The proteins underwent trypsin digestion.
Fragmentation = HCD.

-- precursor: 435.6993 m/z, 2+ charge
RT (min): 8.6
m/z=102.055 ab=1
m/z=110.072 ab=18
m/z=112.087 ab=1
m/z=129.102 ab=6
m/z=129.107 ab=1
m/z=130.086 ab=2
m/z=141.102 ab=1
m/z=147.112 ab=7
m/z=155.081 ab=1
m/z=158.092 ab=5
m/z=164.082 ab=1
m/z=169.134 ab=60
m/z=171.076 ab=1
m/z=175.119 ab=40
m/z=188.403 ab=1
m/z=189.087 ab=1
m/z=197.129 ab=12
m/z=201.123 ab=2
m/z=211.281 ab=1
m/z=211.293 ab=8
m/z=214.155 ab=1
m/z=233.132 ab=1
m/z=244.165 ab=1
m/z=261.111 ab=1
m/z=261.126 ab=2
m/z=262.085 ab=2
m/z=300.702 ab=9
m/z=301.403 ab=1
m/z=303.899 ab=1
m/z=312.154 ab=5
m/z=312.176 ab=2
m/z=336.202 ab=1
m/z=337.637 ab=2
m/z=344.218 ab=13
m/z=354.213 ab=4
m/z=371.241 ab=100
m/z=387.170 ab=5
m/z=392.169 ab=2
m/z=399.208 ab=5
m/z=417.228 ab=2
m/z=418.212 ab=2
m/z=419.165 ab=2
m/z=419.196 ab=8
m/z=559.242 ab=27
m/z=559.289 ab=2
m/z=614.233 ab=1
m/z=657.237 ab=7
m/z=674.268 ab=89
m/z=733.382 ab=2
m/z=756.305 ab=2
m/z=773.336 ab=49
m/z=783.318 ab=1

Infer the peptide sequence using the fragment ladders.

The 2+ precursor at m/z 435.6993 corresponds to a neutral mass of 869.384 Da.

y-ion series, C-terminus onward, starting at 19.018 (water plus a proton):
y1 175.119: +156.101 = R
y2 312.176: +137.057 = H
y3 399.208: +87.032 = S
y4 559.242: +160.034 = C(+57.02)
y5 674.268: +115.026 = D
y6 773.336: +99.068 = V
Difference between MH+ and the last y ion: 97.06 = P

With a proton (1.007) as the starting point, the b ladder from the N-terminus reads:
b2 197.129: +196.122 = a gap that may be P + V (this step gives no order)
b3 312.154: +115.025 = D

Matched to PVDC[Carbamidomethyl]SHR, 869.381 Da calc.

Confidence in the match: 99%
What each peak is: {"110.07": "imm(H)", "112.09": "imm(R-NH3)", "158.09": "y1-NH3", "169.13": "a2", "175.12": "y1", "197.13": "b2", "312.15": "b3", "312.18": "y2", "337.64": "y5++", "387.17": "y6++", "399.21": "y3", "559.24": "y4", "657.24": "y5-NH3", "674.27": "y5", "756.31": "y6-NH3", "773.34": "y6"}